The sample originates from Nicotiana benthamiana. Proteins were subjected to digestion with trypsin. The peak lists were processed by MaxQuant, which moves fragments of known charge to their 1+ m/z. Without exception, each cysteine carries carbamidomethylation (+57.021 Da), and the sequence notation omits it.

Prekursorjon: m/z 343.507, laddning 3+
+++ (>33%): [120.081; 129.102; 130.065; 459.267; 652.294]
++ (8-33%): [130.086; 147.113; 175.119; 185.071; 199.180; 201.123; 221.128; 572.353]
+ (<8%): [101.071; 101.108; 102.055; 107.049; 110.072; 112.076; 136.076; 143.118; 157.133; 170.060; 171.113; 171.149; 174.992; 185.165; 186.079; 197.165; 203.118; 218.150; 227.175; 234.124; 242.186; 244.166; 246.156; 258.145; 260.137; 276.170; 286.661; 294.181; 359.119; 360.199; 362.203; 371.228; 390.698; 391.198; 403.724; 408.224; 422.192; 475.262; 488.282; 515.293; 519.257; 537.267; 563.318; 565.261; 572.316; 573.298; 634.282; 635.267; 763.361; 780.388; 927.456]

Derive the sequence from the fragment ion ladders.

Precursor m/z 343.507, charge 3+, neutral mass 1027.499 Da.

We read the y series from the C-terminus, starting from water plus a proton (19.018):
y1 147.113: +128.095 = K
y2 294.181: +147.068 = F
y3 408.224: +114.043 = N
y4 537.267: +129.043 = E
y5 652.294: +115.027 = D
y6 780.388: +128.094 = K
y7 927.456: +147.068 = F
Step from the final y ion to the whole peptide (MH+): 101.05 = T

The matched sequence, TFKDENFK, has a theoretical mass of 1027.497 Da.

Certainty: 0.99
Marked peaks: 101.108 -> imm K, 102.055 -> imm E, 120.081 -> imm F, 129.102 -> y1-H2O, 130.086 -> y1-NH3, 147.113 -> y1, 221.128 -> a2, 276.170 -> y2-H2O, 294.181 -> y2, 359.119 -> int DEN, 390.698 -> y6^2+, 391.198 -> y3-NH3, 408.224 -> y3, 519.257 -> y4-H2O, 537.267 -> y4, 634.282 -> y5-H2O, 635.267 -> y5-NH3, 652.294 -> y5, 763.361 -> y6-NH3, 780.388 -> y6, 927.456 -> y7